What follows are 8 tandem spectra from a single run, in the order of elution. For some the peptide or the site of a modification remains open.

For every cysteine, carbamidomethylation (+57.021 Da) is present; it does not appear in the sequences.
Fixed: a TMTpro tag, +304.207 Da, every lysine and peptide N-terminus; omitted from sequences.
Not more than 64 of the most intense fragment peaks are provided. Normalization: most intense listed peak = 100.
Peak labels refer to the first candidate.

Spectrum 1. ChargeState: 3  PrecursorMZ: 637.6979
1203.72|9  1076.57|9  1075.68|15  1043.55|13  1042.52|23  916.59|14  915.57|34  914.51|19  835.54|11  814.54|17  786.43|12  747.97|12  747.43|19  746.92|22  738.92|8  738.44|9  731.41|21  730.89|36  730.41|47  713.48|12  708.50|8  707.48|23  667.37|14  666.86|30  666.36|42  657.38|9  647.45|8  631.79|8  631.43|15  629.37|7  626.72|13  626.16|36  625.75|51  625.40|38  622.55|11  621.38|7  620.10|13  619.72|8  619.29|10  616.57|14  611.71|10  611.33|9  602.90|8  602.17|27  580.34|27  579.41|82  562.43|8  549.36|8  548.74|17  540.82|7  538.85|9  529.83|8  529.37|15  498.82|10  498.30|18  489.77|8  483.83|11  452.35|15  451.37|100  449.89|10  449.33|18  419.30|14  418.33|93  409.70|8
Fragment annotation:
y1 451.37
y2 579.41
y3 707.48
y4 835.54
y5(2+) 498.30
y6(2+) 548.74
y10(2+) 746.92
b1 418.33
b4 713.48
b5 814.54
b6 915.57
b7 1075.68
b8 1203.72
b9(2+) 666.36
b10(2+) 730.41
y2-NH3 562.43
b6-H2O(2+) 449.33
b7-H2O(2+) 529.37
b9-H2O(2+) 657.38
prec-H2O(3+) 631.43
b1+i 419.30
y1+i 452.35
y2+i 580.34
y3+i 708.50
b6+i 916.59
b7+i 1076.57
Proposed sequence: LPPTTTCQQQK with an M+1 precursor
P(correct): 0.90
Competing matches: none in contention
Cleavages seen: 8 of 10

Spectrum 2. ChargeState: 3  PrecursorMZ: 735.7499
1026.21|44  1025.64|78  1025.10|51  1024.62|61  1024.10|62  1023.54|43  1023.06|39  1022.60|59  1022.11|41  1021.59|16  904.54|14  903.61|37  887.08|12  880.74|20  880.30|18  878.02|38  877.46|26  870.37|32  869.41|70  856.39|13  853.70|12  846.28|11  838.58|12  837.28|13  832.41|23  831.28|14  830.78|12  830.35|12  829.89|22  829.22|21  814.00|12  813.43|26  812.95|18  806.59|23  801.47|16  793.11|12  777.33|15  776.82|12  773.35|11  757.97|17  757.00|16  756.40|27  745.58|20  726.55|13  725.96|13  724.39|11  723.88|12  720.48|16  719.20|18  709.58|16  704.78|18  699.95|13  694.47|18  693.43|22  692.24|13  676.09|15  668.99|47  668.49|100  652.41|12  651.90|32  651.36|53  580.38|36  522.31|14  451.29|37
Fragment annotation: none
Proposed sequence: unassigned

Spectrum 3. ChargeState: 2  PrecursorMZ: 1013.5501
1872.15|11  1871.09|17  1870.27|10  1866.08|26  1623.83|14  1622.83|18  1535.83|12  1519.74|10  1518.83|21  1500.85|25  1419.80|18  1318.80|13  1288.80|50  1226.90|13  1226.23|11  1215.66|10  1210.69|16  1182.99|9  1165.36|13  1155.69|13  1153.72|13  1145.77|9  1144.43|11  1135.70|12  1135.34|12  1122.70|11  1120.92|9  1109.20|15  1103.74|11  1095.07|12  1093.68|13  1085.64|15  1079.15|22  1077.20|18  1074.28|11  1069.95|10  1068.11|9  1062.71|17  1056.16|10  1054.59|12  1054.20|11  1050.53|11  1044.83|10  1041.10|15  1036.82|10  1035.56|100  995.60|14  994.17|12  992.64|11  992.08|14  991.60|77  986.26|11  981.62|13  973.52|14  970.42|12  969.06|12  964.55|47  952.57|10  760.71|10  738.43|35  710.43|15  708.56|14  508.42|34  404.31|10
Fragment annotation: none
Proposed sequence: unassigned

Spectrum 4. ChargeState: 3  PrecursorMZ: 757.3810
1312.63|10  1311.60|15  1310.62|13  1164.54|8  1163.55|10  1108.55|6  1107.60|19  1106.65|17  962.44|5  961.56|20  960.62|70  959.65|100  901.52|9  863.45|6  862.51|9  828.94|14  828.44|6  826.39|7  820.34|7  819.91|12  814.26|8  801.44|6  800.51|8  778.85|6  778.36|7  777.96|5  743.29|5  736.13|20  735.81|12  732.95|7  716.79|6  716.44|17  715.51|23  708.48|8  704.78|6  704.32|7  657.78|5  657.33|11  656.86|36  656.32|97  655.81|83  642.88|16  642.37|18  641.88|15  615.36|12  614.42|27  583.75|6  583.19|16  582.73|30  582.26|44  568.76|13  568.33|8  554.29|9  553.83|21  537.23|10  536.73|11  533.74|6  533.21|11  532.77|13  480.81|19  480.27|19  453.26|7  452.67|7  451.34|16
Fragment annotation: none
Proposed sequence: none found

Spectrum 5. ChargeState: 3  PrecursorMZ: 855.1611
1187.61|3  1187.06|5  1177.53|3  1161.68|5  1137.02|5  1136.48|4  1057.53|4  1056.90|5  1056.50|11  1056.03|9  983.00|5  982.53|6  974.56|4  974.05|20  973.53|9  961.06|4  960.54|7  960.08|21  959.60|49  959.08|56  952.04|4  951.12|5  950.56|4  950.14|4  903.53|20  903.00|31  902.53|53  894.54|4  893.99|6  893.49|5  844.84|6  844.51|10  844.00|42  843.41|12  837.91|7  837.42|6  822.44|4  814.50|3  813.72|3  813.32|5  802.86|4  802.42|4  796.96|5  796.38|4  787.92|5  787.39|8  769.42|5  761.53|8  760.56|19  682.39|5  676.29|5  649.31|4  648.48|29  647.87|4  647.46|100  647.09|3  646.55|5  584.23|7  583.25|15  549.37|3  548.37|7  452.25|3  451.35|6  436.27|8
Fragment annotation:
y1 451.35
y3 647.46
y4 760.56
b15(2+) 902.53
b16(2+) 959.08
b14-H2O(2+) 844.00
y4+i 761.53
Proposed sequence: LGDTNLNAGSENTLVIPVK
P(correct): 0.60
Competing matches: none in contention

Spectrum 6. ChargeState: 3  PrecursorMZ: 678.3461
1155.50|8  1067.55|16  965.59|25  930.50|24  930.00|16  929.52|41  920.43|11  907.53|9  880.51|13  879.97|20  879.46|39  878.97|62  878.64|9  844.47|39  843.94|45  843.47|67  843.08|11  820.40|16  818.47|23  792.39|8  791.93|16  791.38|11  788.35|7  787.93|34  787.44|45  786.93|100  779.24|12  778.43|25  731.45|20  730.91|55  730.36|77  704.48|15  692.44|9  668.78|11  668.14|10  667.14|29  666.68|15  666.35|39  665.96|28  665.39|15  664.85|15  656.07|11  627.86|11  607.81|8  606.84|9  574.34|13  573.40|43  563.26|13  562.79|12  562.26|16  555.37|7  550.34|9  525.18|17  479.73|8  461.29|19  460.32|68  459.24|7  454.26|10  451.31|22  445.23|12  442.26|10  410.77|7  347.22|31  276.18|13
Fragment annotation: none
Proposed sequence: no peptide assigned

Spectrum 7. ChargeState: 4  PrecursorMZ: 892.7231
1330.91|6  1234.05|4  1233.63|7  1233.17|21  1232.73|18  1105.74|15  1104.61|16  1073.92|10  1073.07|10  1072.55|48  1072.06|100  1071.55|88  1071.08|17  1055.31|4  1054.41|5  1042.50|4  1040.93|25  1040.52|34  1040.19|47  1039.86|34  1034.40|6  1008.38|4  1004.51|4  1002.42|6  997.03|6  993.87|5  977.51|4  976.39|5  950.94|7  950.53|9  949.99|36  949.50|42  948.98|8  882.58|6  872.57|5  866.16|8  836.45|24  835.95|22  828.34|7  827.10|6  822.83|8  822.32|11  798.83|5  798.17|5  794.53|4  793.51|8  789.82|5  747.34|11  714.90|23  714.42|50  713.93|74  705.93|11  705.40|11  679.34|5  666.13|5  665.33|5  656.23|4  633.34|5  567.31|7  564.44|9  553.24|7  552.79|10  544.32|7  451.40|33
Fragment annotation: none
Proposed sequence: not identified

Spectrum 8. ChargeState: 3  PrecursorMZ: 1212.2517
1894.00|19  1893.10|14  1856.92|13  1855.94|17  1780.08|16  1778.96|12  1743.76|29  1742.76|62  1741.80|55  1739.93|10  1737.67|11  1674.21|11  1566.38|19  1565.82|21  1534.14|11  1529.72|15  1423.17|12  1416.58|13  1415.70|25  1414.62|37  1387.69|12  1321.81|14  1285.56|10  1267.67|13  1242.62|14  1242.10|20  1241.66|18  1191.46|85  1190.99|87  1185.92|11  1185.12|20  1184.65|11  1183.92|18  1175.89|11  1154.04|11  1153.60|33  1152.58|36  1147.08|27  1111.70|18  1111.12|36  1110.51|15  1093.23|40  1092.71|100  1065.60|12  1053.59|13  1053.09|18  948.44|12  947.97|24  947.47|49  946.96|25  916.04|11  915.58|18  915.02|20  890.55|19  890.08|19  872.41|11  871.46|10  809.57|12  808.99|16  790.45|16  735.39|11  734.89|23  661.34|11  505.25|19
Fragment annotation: none
Proposed sequence: no reliable match

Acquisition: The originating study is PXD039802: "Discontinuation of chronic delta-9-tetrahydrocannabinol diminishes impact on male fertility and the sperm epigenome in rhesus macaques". The sample was sourced from Macaca mulatta. Sample details: run type: fraction series; material: seminal fluid; mixed conditions: pre-THC, moderate THC, heavy THC and post-discontinuation samples plus pooled reference. Digestion was done with trypsin. Spectrometer: Orbitrap Fusion. Fragment m/z values are accurate only to about 0.5.